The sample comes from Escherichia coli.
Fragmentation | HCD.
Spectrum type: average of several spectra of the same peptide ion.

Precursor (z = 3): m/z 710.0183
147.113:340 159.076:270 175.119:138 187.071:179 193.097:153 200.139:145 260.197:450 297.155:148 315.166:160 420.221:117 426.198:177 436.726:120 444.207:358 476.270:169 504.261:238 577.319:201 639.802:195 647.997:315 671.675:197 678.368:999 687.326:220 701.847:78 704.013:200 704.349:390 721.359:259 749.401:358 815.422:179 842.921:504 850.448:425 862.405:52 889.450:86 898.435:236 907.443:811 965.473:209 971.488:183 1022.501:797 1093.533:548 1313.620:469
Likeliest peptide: DAKEGSVKGYAGDTATTSEIK - 99%
PTMs: none; Chemical formula: C89H146N24O36; Explained intensity: 93%; Species: Escherichia coli; Order taken from the database: G5-V7, S18-E19
Identified fragments: 147.113 y1 | 159.076 a2 | 187.071 b2 | 200.139 internal-AK | 260.197 y2 | 297.155 b3-H2O | 315.166 b3 | 420.221 internal-KGYA | 426.198 b4-H2O | 436.726 b9^2+ | 444.207 b4 | 476.270 y4 | 577.319 y5 | 639.802 b13^2+ | 647.997 y19^3+ | 671.675 y20^3+ | 678.368 y6 | 687.326 b7 | 704.013 p-H2O^3+ | 704.349 p-NH3^3+ | 721.359 y14^2+ | 749.401 y7 | 815.422 b8 | 842.921 y17^2+ | 850.448 y8 | 898.435 y18-H2O^2+ | 907.443 y18^2+ | 965.473 y9 | 971.488 y19^2+ | 1022.501 y10 | 1093.533 y11 | 1313.620 y13